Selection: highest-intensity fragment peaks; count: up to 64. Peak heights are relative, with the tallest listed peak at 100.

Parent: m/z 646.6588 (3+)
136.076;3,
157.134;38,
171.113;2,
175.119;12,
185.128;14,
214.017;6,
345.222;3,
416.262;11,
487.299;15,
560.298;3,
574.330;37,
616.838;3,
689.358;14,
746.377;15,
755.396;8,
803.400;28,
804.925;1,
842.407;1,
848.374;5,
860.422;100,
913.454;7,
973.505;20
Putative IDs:
  AISSSDAFSVIGGGDSAAAVR, probability 0.99
Calculated monoisotopic mass: 1936.9490 Da
Precursor error: +2.9 ppm
Share of listed intensity explained: 91%
Backbone bonds with an ion: 11 of 20
Order not fixed by the main ion series: A1-I2, S3-V10, A19-V20
Annotation: y10 (860.422), a2 (157.134), y6 (574.330), y9 (803.400), y11 (973.505), y8 (746.377), y5 (487.299), y7 (689.358), b2 (185.128), y1 (175.119), y4 (416.262), b9-H2O (848.374), y3 (345.222), IG internal (171.113), y10-H2O (842.407)

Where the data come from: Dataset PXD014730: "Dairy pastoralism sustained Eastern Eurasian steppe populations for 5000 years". The sample: organism: Homo sapiens (ancient); material: dental calculus; extract: demineralized, SP3 protein extraction. The protein sample was treated with trypsin for digestion. The spectra were recorded on Q Exactive.